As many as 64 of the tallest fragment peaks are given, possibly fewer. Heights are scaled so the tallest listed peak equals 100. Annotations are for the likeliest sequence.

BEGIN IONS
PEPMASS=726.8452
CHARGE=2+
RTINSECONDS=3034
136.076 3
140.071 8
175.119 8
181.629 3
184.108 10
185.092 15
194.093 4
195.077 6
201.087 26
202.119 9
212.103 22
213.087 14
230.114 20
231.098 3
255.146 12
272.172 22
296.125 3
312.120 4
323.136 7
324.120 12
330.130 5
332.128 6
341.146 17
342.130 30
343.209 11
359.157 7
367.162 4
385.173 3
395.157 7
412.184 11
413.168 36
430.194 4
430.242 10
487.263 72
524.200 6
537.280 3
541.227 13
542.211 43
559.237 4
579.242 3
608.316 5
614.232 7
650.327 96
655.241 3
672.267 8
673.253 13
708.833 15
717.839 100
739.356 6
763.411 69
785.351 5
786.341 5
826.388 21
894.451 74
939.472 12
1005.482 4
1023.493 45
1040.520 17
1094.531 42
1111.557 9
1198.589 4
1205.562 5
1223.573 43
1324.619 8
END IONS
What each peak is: y1 = 175.119, y2 = 272.172, y3 = 343.209, y4 = 430.242, y5 = 487.263, y6 = 650.327, y7 = 763.411, y8 = 894.451, y9 = 1023.493, y10 = 1094.531, y11 = 1223.573, y12 = 1324.619, b2 = 230.114, b3 = 359.157, b4 = 430.194, b5 = 559.237, y2-NH3 = 255.146, y9-H2O = 1005.482, y11-H2O = 1205.562, b2-H2O = 212.103, b2-NH3 = 213.087, b3-H2O = 341.146, b3-NH3 = 342.130, b4-H2O = 412.184, b4-NH3 = 413.168, b5-H2O = 541.227, b5-NH3 = 542.211, b6-H2O = 672.267, b6-NH3 = 673.253, b7-H2O = 785.351, b7-NH3 = 786.341, a2 = 202.119, precursor-H2O++ = 717.839, int. EA = 201.087, int. TE = 231.098, int. EAE-H2O = 312.120, int. EAE = 330.130, int. AEM = 332.128, imm. Y = 136.076
Best hit: QTEAEMLYGSAPR (prob. 99%)
PTMs: none
Calculated mass: 1451.6715 Da
Mass error: +3.0 ppm
Backbone bonds with an ion: 12 of 12
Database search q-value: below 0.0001
From protein: Protein regulator of cytokinesis 1 isoform X1 (Prc1, A0A9J7FMG0)
Residues: 457-469

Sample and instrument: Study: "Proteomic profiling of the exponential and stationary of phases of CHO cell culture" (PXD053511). Organism(s): Cricetulus griseus. Sample conditions: strain: CHO-K1GS (non-antibody producing); material: cell pellet; medium: CD FortiCHO with 4 mM L-glutamine; treatment: cycloheximide before harvest; dose: 100 µg/ml for 5 min; time: 96 h (exponential phase). Protein digestion was performed with trypsin. Peptides were fragmented with HCD and the spectra were recorded on Orbitrap Eclipse.